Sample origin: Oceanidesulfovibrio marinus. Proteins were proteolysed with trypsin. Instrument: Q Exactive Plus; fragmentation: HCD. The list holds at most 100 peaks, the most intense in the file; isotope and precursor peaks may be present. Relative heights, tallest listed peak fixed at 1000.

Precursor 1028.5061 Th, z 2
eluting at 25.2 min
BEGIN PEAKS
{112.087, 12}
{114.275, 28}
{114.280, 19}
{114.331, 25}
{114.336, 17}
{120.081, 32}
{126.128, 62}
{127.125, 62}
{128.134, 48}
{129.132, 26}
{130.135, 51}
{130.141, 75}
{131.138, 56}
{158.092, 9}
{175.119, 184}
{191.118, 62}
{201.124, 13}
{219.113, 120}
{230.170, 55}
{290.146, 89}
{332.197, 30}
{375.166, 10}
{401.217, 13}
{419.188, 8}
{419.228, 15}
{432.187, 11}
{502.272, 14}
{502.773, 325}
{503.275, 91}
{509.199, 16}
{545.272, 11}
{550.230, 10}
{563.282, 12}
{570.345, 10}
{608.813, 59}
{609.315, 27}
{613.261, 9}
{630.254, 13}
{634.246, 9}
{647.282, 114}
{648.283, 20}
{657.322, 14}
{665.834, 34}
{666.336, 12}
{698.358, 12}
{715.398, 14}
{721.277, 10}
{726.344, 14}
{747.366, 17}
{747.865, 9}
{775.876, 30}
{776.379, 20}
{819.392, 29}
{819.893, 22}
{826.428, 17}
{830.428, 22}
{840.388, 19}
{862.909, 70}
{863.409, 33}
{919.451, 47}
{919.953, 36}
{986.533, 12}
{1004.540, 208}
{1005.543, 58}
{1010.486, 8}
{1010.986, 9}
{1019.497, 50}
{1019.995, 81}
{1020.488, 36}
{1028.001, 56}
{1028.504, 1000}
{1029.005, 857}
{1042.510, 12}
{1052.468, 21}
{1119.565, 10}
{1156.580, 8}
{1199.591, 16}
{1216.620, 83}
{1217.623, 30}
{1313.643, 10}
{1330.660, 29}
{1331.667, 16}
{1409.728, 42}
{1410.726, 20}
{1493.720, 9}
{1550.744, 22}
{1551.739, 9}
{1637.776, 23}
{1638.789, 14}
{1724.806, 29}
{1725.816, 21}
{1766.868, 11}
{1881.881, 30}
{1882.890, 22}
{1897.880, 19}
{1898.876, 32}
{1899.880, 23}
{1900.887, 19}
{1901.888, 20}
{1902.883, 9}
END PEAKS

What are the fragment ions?
175.12: y1, 290.15: y2, 419.19: y3, 550.23: y4, 647.28: y5, 1004.54: y6, 1119.57: y7, 1216.62: y8, 608.81: y8 2+, 1330.66: y9, 665.83: y9 2+, 1493.72: y10, 747.37: y10 2+, 1550.74: y11, 775.88: y11 2+, 1637.78: y12, 819.39: y12 2+, 1724.81: y13, 862.91: y13 2+, 919.45: y14 2+, 219.11: b2, 332.20: b3, 419.23: b4, 563.28: b6, 726.34: b7, 840.39: b8, 1052.47: b10, 1409.73: b11, 1766.87: b14, 1881.88: b15, 158.09: y1-NH3, 630.25: y5-NH3, 986.53: y6-H2O, 1199.59: y8-NH3, 1313.64: y9-NH3, 657.32: y9-NH3 2+, 401.22: b4-H2O, 545.27: b6-H2O, 191.12: a2, 1019.50: p-H2O 2+, 1020.00: p-NH3 2+, 1028.50: p 2+, 201.12: int. IS, 375.17: int. YNP, 432.19: int. GYNP, 570.35: int. PDK[TMT6plex], 715.40: int. K[TMT6plex]PME, 112.09: Imm-R-NH3, 120.08: Imm-F, 230.17: cleaved tag, 126.13: reporter ion, 127.13: reporter ion, 128.13: reporter ion, 129.13: reporter ion, 130.14: reporter ion, 130.14: reporter ion, 131.14: reporter ion, 609.32: y8 2+ isotope, 648.28: y5 isotope, 666.34: y9 2+ isotope, 747.87: y10 2+ isotope, 776.38: y11 2+ isotope, 819.89: y12 2+ isotope, 863.41: y13 2+ isotope, 919.95: y14 2+ isotope, 1005.54: y6 isotope, 1020.49: p-NH3 2+ isotope, 1029.01: p 2+ isotope, 1217.62: y8 isotope, 1331.67: y9 isotope, 1410.73: b11 isotope, 1551.74: y11 isotope, 1638.79: y12 isotope, 1725.82: y13 isotope, 1882.89: b15 isotope

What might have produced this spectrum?
1. AFISSGYNPDK[TMT6plex]PMEDR | near certain

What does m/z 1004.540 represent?
m/z: 1004.540 | Ion: y6 | Description: the last 6 residues (KPMEDR), charge 1+

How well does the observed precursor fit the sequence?
Computed m/z 1028.5040, giving +2.0 ppm error.

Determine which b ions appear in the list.
b2, b3, b4, b6, b7, b8, b10, b11, b14 and b15.